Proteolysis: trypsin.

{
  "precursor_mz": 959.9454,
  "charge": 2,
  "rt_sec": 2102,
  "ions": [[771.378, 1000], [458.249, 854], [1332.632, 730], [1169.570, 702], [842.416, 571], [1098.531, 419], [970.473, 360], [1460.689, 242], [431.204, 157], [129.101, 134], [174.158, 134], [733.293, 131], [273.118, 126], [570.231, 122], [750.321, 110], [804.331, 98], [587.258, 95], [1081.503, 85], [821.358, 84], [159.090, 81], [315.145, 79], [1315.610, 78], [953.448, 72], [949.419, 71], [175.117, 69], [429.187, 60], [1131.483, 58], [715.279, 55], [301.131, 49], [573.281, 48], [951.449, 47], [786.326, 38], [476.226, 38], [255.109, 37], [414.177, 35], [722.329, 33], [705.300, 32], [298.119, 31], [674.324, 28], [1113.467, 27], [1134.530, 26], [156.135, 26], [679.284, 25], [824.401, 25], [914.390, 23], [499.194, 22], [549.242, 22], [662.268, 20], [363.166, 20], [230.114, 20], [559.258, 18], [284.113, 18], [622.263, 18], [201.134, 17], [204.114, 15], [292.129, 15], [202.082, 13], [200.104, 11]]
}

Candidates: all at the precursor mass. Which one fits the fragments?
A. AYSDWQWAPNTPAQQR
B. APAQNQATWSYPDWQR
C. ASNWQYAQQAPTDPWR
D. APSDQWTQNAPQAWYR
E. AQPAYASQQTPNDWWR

C, that is, ASNWQYAQQAPTDPWR. Count the b and y ions that match: 1 for A, 3 for B, 16 for C, 3 for D and 2 for E.

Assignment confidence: 0.99
Fragment assignments: Imm-W 159.090, y1 175.117, internal AQ 200.104, internal SN 202.082, b3-H2O 255.109, b3 273.118, internal QY 292.129, internal NW 301.131, internal WQ 315.145, internal QYA 363.166, internal NWQ 429.187, y3 458.249, internal WQYA 549.242, a5 559.258, b5-NH3 570.231, y4 573.281, b5 587.258, y5 674.324, y12-NH3²⁺ 722.329, b6-NH3 733.293, b6 750.321, y6 771.378, b7-NH3 804.331, b7 821.358, y7-H2O 824.401, y7 842.416, b8 949.419, y8-NH3 953.448, y8 970.473, y9-NH3 1081.503, y9 1098.531, b10-NH3 1131.483, y10 1169.570, y11-NH3 1315.610, y11 1332.632, y12 1460.689